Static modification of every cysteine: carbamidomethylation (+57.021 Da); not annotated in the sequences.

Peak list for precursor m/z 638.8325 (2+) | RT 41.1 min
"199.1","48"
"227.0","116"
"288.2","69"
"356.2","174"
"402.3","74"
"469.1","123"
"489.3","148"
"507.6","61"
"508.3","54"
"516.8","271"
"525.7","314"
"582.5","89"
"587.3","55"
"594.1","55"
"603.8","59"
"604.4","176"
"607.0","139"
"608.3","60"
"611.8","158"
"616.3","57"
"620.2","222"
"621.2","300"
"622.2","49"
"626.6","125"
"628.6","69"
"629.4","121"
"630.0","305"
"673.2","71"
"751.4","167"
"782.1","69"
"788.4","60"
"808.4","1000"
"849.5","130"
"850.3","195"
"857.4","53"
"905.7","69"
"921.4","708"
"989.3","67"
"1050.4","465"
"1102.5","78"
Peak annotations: y2 +LR 288.2 | y3 +N 402.3 | y4 +S 489.3 | y5 +D 604.4 | y6 +M[Oxidation] 751.4 | y7 +G 808.4 | y8 +L 921.4 | y9 +E 1050.4 | y9++ 525.7 | y10++ +L 582.5 | b2 +LL 227.0 | b3 +E 356.2 | b4 +L 469.1 | b6 +GM[Oxidation] 673.2 | b7 +D 788.4 | b9 +SN 989.3 | b10 +L 1102.5 | y5-NH3 587.3 | y9-H2O++ 516.8 | b5-H2O 508.3 | b8-H2O 857.4 | a2 199.1 | prec-H2O++ 630.0
Peptide call: LLELGM[Oxidation]DSNLR
Est. probability: 0.99
Modified residues: oxidation on M6; Chemical formula: C53H93N15O19S; Calculated mass: 1275.6493 Da; Precursor error: +0.9 ppm; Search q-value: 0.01; Protein: Ankyrin repeat domain-containing protein 55 (ANKRD55, Q3KP44); Protein positions: 284-294; Taxon: Homo sapiens; Precursor neutral mass: 1275.650 Da

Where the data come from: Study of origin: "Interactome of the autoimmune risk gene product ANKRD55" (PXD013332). This one is from Homo sapiens. FLAG immunoprecipitation; SDS-PAGE with SYPRO Ruby staining; whole lanes cut into gel pieces; in-gel trypsin digestion; nanoAcquity UPLC with BEH130 C18 column, 60 min gradient; LTQ Orbitrap XL DDA with CID top 6; some samples TiO2 phosphopeptide enrichment. Sample details: strain: HEK293; material: cells; genotype: overexpression of FLAG-ANKRD55 isoform 001; extract: nuclear extract, FLAG immunoprecipitate; method: nanoLC-MS/MS, LTQ Orbitrap XL, DDA CID. Protease for the digest: trypsin. Fragmentation type: CID. Fragment tolerance: 0.5 m/z.